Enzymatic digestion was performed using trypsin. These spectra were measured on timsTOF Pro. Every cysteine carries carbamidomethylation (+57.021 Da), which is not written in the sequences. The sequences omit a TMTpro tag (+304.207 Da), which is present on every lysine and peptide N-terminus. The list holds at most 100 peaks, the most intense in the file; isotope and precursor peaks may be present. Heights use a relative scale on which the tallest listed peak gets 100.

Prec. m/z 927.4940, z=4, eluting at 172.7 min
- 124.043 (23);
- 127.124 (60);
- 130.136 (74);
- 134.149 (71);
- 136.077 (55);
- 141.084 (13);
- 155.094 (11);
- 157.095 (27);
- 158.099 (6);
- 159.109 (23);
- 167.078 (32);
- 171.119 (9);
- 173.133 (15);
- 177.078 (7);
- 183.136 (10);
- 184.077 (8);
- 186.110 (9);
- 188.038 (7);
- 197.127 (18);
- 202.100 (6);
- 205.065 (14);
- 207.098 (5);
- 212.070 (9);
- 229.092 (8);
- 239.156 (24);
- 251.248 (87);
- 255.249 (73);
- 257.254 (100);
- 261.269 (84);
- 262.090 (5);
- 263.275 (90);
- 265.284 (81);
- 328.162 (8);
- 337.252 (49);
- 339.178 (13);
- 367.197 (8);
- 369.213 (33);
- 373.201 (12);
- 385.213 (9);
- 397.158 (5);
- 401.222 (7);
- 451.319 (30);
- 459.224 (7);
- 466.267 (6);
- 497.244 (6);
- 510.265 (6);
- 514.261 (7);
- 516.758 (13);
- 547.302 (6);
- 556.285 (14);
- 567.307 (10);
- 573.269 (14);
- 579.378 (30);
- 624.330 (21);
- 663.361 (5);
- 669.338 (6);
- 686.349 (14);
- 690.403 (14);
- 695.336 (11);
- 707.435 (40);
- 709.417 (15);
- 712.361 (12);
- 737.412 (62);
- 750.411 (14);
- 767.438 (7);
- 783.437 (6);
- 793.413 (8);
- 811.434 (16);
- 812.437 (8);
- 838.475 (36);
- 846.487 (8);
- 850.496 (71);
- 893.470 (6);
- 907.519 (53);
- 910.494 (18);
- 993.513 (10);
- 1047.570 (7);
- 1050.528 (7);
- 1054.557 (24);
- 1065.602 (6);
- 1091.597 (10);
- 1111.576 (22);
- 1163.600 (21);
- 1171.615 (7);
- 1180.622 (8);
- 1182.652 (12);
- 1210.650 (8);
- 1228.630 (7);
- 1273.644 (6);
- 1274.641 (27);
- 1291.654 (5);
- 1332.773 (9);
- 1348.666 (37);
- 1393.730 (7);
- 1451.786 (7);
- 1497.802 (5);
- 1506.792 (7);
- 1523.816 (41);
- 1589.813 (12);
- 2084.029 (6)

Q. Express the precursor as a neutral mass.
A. The neutral mass is 3705.947 Da, from (m/z − 1.00728) × 4.

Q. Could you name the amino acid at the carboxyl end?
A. Lysine, written K.

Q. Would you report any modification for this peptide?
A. Yes, report oxidation on M7.

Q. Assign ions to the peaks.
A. reporter ion at 130.14, b5 at 850.50, reporter ion at 134.15, b4 at 737.41, reporter ion at 127.12, immonium Y at 136.08, b6 at 907.52, y10 at 1523.82, y3 at 707.44, y4 at 838.48, y2 at 579.38, y1 at 451.32, b9 at 1274.64, b7 at 1054.56, b8 at 1111.58, b3 at 624.33, y7-NH3 at 1163.60, a4 at 709.42, int(PVFDN) at 573.27, y3-NH3 at 690.40, int(PVFDNL) at 686.35, b2 at 567.31, int(VNN) at 328.16, y7 at 1180.62, y10-NH3 at 1506.79, int(PVFD) at 459.22, b8-CH4SO at 1047.57, y6 at 1065.60

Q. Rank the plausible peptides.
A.
  FDGILGM[Oxidation]GYPSISVNNVVPVFDNLMQQK, almost certain, 99%

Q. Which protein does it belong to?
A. Cathepsin D (Ctsd, G3I4W7), residues 191 to 218.